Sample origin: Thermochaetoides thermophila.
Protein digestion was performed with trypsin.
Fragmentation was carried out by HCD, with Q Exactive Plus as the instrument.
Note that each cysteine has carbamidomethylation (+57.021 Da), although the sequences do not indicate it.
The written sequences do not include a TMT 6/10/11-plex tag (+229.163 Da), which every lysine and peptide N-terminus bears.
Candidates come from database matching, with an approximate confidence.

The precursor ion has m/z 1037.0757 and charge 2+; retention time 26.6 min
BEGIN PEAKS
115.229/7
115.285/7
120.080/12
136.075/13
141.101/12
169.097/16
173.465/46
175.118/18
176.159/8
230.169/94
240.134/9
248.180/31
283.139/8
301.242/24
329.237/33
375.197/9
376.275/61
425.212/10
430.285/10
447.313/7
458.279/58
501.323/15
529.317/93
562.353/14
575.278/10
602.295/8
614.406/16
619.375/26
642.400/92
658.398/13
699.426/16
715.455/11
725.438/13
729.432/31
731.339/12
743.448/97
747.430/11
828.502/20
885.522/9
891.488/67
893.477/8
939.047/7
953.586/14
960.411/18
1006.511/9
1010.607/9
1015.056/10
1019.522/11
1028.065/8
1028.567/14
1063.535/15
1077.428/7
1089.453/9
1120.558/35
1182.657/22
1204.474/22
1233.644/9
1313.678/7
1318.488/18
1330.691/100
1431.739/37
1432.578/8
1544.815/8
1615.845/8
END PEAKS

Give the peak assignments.
376.275 [y1]; 562.353 [y2]; 619.375 [y3]; 747.430 [y4]; 891.488 [y6]; 1006.511 [y7]; 1063.535 [y8]; 1120.558 [y9]; 1233.644 [y10]; 1330.691 [y11]; 1431.739 [y12]; 1544.815 [y13]; 1615.845 [y14]; 329.237 [b1]; 458.279 [b2]; 529.317 [b3]; 642.400 [b4]; 743.448 [b5]; 953.586 [b7]; 1010.607 [b8]; 1182.657 [b10]; 725.438 [b5-H2O]; 301.242 [a1]; 430.285 [a2]; 501.323 [a3]; 614.406 [a4]; 715.455 [a5]; 1028.065 [parent-H2O++]; 230.169 [tag ion]; 1028.567 [parent-H2O++ iso1]

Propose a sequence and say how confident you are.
{"VEAITPLGGDGSQGWK": 0.90}

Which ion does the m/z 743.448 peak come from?
m/z 743.448 is due to b5, that is, the first 5 residues (VEAIT), charge 1+.

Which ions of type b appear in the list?
b1, b2, b3, b4, b5, b7, b8 and b10.